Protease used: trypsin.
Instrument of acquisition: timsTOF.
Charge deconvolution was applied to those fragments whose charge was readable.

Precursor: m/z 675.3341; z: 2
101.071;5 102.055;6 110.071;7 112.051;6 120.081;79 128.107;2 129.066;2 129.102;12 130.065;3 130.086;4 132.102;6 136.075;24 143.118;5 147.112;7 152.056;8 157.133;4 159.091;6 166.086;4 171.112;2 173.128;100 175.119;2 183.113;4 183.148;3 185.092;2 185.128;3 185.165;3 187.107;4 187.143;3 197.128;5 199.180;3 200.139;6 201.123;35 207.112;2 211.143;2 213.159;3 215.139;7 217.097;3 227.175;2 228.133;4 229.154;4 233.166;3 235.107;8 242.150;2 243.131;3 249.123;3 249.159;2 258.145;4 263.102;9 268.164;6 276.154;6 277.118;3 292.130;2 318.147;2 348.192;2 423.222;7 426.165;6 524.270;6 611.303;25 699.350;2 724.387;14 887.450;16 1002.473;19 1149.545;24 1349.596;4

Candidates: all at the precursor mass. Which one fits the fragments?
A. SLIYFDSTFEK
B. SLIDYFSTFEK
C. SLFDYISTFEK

Selected: C, SLFDYISTFEK.

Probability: 99%
Identified fragments: y1 147.112, y2 276.154, y3 423.222, y4 524.270, y5 611.303, y6 724.387, y7 887.450, y8 1002.473, y9 1149.545, b2 201.123, b3 348.192, y1-H2O 129.102, y1-NH3 130.086, y2-H2O 258.145, b2-H2O 183.113, a2 173.128, FD-CO internal 235.107, TF internal 249.123, FD internal 263.102, FE internal 277.118, FDY internal 426.165, imm E 102.055, imm F 120.081, imm Y 136.075